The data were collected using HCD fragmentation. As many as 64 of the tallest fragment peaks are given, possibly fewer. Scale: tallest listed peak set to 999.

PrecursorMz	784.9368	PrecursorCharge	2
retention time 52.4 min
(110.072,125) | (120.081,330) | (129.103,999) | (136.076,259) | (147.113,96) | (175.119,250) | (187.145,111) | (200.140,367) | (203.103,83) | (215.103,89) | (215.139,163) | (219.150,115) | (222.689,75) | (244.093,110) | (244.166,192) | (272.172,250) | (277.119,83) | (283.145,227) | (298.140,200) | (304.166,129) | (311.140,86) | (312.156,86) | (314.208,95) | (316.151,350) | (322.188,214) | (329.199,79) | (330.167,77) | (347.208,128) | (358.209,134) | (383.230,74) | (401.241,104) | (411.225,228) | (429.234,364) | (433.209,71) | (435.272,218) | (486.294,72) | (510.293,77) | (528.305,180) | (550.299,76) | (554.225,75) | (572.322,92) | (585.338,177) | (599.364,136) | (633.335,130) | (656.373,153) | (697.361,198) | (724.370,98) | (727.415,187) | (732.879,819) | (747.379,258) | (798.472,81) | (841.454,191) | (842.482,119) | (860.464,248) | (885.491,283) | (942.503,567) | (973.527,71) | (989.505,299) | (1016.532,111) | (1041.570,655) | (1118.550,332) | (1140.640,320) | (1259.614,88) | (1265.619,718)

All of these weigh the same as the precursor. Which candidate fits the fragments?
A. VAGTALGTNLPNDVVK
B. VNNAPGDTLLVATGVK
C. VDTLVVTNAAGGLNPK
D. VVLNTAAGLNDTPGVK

(C)
The b and y ion matches total 2 for A, 1 for B, 13 for C and 1 for D.

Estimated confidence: 99%
Identified fragments: 147.113 -> y1, 244.166 -> y2, 358.209 -> y3, 585.338 -> y6, 656.373 -> y7, 727.415 -> y8, 841.454 -> y9, 942.503 -> y10, 1140.640 -> y12, 215.103 -> b2, 316.151 -> b3, 429.234 -> b4, 528.305 -> b5, 129.103 -> y1-H2O, 298.140 -> b3-H2O, 411.225 -> b4-H2O, 510.293 -> b5-H2O, 401.241 -> a4, 312.156 -> int(DTL-H2O), 314.208 -> int(TLV), 330.167 -> int(DTL)